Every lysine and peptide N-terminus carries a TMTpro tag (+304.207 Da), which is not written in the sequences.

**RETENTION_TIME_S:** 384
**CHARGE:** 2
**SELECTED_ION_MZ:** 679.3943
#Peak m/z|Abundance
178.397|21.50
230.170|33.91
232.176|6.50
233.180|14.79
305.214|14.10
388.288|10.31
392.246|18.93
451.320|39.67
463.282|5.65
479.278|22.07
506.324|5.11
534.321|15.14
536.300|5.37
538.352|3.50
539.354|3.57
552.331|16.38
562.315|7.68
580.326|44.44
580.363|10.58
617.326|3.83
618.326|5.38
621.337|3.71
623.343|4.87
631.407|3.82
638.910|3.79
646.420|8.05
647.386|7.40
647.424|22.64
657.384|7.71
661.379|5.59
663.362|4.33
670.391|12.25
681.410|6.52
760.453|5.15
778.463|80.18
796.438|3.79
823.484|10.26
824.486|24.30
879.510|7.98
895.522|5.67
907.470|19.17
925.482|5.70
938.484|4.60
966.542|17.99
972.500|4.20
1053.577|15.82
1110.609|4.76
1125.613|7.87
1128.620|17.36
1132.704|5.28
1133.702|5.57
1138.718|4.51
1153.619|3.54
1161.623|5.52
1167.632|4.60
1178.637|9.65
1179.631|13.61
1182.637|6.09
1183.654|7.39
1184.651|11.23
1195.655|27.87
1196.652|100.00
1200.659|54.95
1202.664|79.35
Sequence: SSTPTEK
How sure: near certain, 99%
Elemental formula: C46[13C]14H102N10[15N]4O20 | Calculated mass: 1356.7746 Da | Share of listed intensity explained: 33% | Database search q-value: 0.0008 | Source protein: Ribosome-recycling factor, mitochondrial (RRF1, P38771) | Location: 34-40 | Stretches of unproven order: none
Marked peaks:
  305.214 tag ion
  392.246 b(1)
  451.320 y(1)
  479.278 b(2)
  552.331 a(3)
  562.315 b(3)-H2O
  580.326 b(3)
  580.363 y(2)
  670.391 parent-H2O²⁺
  681.410 y(3)
  760.453 y(4)-H2O
  778.463 y(4)
  879.510 y(5)
  907.470 b(6)
  966.542 y(6)

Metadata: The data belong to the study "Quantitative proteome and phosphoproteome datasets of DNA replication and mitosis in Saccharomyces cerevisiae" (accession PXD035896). Organism of origin: Saccharomyces cerevisiae. Recorded for this sample: strain: W303; material: cells; genotype: wild type; medium: YEPD (yeast extract, peptone, glucose); method: TMT isobaric labelling. Digest: trypsin. The fragments were produced by HCD.